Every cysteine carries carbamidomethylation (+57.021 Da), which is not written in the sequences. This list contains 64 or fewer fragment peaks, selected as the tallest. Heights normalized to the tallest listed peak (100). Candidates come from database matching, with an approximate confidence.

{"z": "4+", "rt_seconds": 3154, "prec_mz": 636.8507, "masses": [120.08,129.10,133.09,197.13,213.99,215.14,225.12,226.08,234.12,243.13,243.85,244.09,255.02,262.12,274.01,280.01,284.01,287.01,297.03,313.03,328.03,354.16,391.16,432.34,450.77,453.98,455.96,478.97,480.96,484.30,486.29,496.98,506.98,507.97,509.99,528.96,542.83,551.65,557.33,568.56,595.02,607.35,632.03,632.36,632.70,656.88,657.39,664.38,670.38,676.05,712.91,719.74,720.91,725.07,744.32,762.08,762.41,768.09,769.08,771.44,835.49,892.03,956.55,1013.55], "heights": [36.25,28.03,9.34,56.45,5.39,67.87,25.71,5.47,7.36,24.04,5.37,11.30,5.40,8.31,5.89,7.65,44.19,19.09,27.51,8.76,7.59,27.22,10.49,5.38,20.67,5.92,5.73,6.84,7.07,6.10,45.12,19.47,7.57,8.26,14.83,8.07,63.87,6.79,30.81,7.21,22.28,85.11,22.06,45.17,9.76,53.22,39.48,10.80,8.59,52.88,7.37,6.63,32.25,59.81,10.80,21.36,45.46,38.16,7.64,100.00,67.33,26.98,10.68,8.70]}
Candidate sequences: {"ELEFNEIKTQVELATGQLGLRR": "confident"}
Matched intensity: 63%; Neutral mass: 2543.374 Da
Peak annotations: y14++ = 771.44, y11++ = 607.35, a2+ = 215.14, y15++ = 835.49, y10++ = 542.83, y19+++ = 725.07, y12++ = 656.88, y18+++ = 676.05, y9++ = 486.29, y20+++ = 768.09, F immonium = 120.08, y13++ = 720.91, y15+++ = 557.33, b3-H2O+ = 354.16, y16++ = 892.03, b2-H2O+ = 225.12, b2+ = 243.13, y16+++ = 595.02, y8++ = 450.77, internal NE = 244.09, b6-H2O+ = 744.32, y17++ = 956.55, internal EFN = 391.16, internal FN = 262.12, internal FN-CO = 234.12, y4-NH3+ = 484.30, internal NE-H2O = 226.08

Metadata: Derived from Homo sapiens. Digestion of the proteins employed trypsin. Tandem mass spectra were obtained by HCD.